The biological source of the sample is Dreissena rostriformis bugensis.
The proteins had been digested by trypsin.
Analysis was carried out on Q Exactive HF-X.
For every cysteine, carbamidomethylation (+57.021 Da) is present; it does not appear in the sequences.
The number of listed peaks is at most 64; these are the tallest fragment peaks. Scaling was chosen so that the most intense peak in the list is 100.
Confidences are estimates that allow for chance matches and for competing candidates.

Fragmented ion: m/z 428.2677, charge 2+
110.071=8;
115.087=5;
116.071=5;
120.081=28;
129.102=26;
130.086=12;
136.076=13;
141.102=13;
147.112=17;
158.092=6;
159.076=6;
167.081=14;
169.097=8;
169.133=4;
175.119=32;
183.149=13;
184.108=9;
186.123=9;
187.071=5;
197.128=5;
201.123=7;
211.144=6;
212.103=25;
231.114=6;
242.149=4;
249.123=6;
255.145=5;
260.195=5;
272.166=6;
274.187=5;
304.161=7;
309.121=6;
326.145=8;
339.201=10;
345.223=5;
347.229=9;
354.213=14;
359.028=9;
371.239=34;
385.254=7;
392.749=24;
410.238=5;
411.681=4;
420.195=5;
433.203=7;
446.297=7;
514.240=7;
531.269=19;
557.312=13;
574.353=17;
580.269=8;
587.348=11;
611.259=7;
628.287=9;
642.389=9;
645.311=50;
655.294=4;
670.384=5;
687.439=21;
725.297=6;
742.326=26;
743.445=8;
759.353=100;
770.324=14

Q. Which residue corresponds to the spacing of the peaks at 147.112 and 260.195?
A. Subtraction gives 113.083, which matches the residue mass of leucine or isoleucine (L/I) (113.084).

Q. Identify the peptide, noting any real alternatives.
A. APLQVSIK
Reliability: confident

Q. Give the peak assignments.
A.
| m/z | ion |
|---|---|
| 147.112 | y1 |
| 260.195 | y2 |
| 347.229 | y3 |
| 446.297 | y4 |
| 574.353 | y5 |
| 687.439 | y6 |
| 392.749 | y7^2 |
| 169.097 | b2 |
| 410.238 | b4 |
| 129.102 | y1-18 |
| 130.086 | y1-17 |
| 141.102 | a2 |

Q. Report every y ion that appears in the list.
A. y1, y2, y3, y4, y5, y6 and y7.

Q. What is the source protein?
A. RRM domain-containing protein (DPMN_147545, A0A9D4IZE8, Dreissena polymorpha), residues 358 to 365.